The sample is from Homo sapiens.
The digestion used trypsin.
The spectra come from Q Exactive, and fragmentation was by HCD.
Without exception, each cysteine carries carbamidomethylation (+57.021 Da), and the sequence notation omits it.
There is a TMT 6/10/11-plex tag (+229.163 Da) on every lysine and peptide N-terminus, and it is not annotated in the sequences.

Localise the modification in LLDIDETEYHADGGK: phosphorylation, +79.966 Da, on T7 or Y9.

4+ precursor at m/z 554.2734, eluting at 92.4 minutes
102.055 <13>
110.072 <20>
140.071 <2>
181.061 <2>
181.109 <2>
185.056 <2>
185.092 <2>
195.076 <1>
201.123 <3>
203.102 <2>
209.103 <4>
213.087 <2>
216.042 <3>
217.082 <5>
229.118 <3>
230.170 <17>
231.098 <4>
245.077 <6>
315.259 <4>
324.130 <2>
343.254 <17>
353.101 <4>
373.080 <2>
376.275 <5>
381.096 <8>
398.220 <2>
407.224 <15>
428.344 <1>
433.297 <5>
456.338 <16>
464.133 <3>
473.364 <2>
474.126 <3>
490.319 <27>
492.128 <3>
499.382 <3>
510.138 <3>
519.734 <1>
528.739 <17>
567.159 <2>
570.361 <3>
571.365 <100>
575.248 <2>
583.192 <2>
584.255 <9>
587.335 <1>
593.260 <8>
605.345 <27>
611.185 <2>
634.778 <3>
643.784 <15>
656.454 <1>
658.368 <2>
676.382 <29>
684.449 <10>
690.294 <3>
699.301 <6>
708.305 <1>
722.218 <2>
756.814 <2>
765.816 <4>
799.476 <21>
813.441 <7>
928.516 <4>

The peptide is LLDIDETEY[Phospho]HADGGK; the site is Y9. A fit to y7(2+) at 528.739 and y8(2+) at 593.260 is obtained with Y9 and not with T7.

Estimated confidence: 98%
Explained peaks: 102.055 imm(E) | 110.072 imm(H) | 181.109 HA-28 internal | 201.123 LD-28 internal | 203.102 ET-28 internal | 209.103 HA internal | 213.087 ET-18 internal | 216.042 imm(Y(ph)) | 217.082 DE-28 internal | 229.118 LD internal | 230.170 cleaved tag | 231.098 ET internal | 245.077 DE internal | 315.259 a1 | 324.130 HAD internal | 343.254 b1 | 353.101 Y[Phospho]H-28 internal | 373.080 EY[Phospho] internal | 376.275 y1 | 381.096 Y[Phospho]H internal | 398.220 y6-18(2+) | 407.224 y6(2+) | 428.344 a2 | 433.297 y2 | 456.338 b2 | 474.126 TEY[Phospho] internal | 490.319 y3 | 492.128 EY[Phospho]H-18 internal | 510.138 EY[Phospho]H internal | 519.734 y7-18(2+) | 528.739 y7(2+) | 567.159 Y[Phospho]HAD internal | 571.365 b3 | 584.255 y8-18(2+) | 587.335 y4-18 | 593.260 y8(2+) | 605.345 y4 | 611.185 TEY[Phospho]H internal | 634.778 y9-18(2+) | 643.784 y9(2+) | 656.454 a4 | 658.368 y5-18 | 676.382 y5 | 684.449 b4 | 699.301 y10-18(2+) | 708.305 y10(2+) | 756.814 y11-18(2+) | 765.816 y11(2+) | 799.476 b5 | 813.441 y6 | 928.516 b6